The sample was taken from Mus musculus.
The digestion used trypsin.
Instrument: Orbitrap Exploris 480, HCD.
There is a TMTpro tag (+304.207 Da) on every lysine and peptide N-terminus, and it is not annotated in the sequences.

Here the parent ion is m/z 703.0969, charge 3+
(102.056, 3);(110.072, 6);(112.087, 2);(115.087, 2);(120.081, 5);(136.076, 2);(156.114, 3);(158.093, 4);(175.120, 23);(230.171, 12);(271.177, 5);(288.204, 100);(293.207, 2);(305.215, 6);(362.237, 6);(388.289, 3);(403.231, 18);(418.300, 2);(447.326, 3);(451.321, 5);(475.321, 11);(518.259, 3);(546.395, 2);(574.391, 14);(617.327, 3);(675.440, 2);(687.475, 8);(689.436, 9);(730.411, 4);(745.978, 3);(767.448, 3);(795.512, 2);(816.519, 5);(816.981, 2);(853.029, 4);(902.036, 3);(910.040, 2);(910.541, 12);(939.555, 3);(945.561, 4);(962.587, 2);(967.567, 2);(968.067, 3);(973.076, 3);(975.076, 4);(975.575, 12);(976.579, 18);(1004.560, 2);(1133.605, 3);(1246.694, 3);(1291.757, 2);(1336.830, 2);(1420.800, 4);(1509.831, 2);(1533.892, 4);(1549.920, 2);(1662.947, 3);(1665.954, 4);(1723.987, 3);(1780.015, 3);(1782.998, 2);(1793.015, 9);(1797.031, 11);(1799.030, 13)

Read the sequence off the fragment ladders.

From precursor m/z 703.0969 and charge 3+, the neutral mass comes to 2106.269 Da.

Series: y; read from: C-terminus; start: water plus a proton (19.018):
y1 175.120: +156.102 = R
y2 288.204: +113.084 = L/I
y3 403.231: +115.027 = D
y4 518.259: +115.028 = D
y5 617.327: +99.068 = V
y6 730.411: +113.084 = L/I
y8 1291.757: +561.346 = a gap consistent with E + K(+304.21)
y9 1420.800: +129.043 = E
y10 1533.892: +113.092 = L/I
From the last y ion up to MH+: 573.38 = a gap consistent with L/I + R, after taking off the terminal +304.21

The b ions, taken from the N-terminus, build up from a proton (1.007):
b1 362.237: +361.230 = G with the terminal +304.21
b2 475.321: +113.084 = L/I
b3 574.391: +99.070 = V
b4 687.475: +113.084 = L/I
b5 816.519: +129.044 = E
b6 945.561: +129.042 = E

The complement of y 730.411 lies 432.31 from b 945.561: K(+304.21)

The spectrum is assigned to GLVIEEKIVDDLR, calculated mass 2106.255 Da. These steps cannot tell L from I.

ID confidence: 0.99
Annotated peaks: 102.056 imm. E; 112.087 imm. R-NH3; 158.093 y1-NH3; 175.120 y1; 271.177 y2-NH3; 288.204 y2; 305.215 whole tag; 362.237 b1; 403.231 y3; 447.326 a2; 475.321 b2; 518.259 y4; 546.395 a3; 574.391 b3; 617.327 y5; 675.440 int(EKI); 687.475 b4; 689.436 b7^2; 730.411 y6; 745.978 b8^2; 767.448 y10^2; 795.512 b9^2; 816.519 b5; 816.981 y11^2; 853.029 b10^2; 910.541 b11^2; 945.561 b6; 1291.757 y8; 1420.800 y9; 1533.892 y10